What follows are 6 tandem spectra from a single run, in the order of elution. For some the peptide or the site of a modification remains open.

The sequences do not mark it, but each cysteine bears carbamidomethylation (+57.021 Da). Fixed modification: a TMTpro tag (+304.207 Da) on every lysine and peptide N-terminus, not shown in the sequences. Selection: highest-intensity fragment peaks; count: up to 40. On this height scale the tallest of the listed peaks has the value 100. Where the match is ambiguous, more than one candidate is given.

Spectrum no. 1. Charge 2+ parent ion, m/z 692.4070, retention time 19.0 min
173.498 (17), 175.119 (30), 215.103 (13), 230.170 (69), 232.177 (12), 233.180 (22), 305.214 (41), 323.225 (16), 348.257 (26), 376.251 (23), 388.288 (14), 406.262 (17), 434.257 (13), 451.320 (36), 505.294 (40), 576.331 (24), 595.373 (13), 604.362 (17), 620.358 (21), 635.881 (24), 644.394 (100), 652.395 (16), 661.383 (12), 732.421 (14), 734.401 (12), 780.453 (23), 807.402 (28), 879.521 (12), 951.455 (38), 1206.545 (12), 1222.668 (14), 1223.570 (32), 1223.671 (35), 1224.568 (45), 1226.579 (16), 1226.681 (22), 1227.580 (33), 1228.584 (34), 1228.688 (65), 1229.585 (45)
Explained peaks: 305.214 is tag ion, 505.294 is b2, 451.320 is y1, 780.453 is y4, 406.262 is a1, 604.362 is b3, 652.395 is y3, 732.421 is b4, 434.257 is b1, 879.521 is y5
Suggested sequence: EAVQNSK
Chance of being right: 70%
Measured neutral mass: 1382.799 Da

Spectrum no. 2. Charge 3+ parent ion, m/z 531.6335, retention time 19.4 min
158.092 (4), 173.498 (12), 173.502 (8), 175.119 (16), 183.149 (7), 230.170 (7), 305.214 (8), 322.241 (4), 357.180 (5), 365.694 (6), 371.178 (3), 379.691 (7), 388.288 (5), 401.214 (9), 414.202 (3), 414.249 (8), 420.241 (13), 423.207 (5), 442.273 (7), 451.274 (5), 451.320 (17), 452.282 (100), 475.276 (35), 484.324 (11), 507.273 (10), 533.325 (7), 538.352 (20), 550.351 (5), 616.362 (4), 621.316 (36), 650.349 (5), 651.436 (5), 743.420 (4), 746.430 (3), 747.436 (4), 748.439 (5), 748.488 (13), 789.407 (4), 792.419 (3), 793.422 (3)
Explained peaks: 538.352 is y2, 451.320 is y1, 748.488 is y4, 305.214 is tag ion, 379.691 is b4++, 442.273 is b1, 423.207 is b5++, 414.202 is b5-H2O++, 371.178 is b4-NH3++
Suggested sequence: HDSNSIPSK
Chance of being right: 80%
Close rivals: HDSNSPISK [5%]
Two adjacent residues could be the other way round.
Measured neutral mass: 1591.879 Da

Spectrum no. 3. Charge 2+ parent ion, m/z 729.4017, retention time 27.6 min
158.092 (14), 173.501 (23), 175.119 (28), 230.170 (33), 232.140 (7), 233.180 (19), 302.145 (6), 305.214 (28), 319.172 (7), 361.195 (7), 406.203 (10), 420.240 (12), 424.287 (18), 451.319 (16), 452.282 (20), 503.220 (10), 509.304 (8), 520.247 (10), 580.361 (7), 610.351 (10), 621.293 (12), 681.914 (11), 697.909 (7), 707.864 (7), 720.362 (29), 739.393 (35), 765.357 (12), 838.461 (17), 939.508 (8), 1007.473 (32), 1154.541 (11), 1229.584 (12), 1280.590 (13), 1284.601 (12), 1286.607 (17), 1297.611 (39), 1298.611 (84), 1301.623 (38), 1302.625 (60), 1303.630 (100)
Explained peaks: 305.214 is tag ion, 451.319 is y1, 765.357 is b4, 420.240 is b1, 580.361 is y2
Suggested sequence: DTEDLEK
Chance of being right: 30%
Close rivals: DTEDIEK [30%]
Leucine and isoleucine cannot be told apart here.
Measured neutral mass: 1456.789 Da

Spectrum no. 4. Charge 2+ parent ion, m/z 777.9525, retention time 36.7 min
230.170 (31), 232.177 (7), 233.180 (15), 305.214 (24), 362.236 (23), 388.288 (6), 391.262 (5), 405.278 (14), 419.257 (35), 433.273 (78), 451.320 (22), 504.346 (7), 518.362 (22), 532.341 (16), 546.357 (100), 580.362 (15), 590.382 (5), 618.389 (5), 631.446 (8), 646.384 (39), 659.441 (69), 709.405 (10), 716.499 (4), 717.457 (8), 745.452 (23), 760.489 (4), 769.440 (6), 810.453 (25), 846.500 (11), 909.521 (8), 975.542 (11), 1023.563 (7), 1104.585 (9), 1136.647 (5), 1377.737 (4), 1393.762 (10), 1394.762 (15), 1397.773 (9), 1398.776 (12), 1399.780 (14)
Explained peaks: 646.384 is b3, 419.257 is b1, 305.214 is tag ion, 451.320 is y1, 580.362 is y2, 846.500 is b5, 975.542 is b6, 709.405 is y3, 1104.585 is b7, 909.521 is y5, 769.440 is precursor-NH3++, 1136.647 is y7, 391.262 is a1, 618.389 is a3
Suggested sequence: NQVSLEEK
Chance of being right: 65%
Measured neutral mass: 1553.890 Da

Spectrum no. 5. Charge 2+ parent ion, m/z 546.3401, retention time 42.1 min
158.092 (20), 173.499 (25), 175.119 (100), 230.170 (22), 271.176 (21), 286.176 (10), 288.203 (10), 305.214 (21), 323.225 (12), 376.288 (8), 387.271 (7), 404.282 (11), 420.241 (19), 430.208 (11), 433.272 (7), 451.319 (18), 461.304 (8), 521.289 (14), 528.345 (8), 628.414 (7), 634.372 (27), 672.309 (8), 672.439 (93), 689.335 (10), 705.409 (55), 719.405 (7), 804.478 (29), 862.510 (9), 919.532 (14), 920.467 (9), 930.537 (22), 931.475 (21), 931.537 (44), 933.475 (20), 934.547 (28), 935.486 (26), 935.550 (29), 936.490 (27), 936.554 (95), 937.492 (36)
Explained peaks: 175.119 is y1, 672.439 is y6, 705.409 is b4, 804.478 is b5, 634.372 is b3, 305.214 is tag ion, 271.176 is y2-NH3, 158.092 is y1-NH3, 420.241 is b1, 521.289 is b2, 288.203 is y2, 286.176 is internal-TLA, 387.271 is y3
Suggested sequence: DTLAVIR
Chance of being right: 85%
PTMs: only the fixed ones; Intensity explained: 44%; Cleavages seen: 6 of 6; Measured neutral mass: 1090.666 Da

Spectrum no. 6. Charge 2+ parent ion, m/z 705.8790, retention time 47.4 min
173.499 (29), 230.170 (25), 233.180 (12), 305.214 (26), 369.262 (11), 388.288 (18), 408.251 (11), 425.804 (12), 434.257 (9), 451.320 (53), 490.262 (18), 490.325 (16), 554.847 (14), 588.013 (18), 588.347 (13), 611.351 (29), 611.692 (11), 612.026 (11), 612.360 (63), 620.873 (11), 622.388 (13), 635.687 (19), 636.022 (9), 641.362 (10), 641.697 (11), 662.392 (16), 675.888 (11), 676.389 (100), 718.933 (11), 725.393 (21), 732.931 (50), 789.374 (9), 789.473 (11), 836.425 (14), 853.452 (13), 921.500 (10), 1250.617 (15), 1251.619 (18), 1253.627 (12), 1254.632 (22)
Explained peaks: 305.214 is tag ion, 490.262 is y4, 622.388 is b3, 921.500 is b6, 789.374 is y7
Suggested sequence: GFLPSDEVSR
Chance of being right: 30%
Measured neutral mass: 1409.743 Da

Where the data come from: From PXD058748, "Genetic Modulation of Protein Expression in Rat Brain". Sampled organism(s): Rattus norvegicus. Recorded for this sample: material: whole brain. Proteins were cut into peptides with trypsin. For these measurements the instrument was Orbitrap Fusion and fragmentation was done by HCD.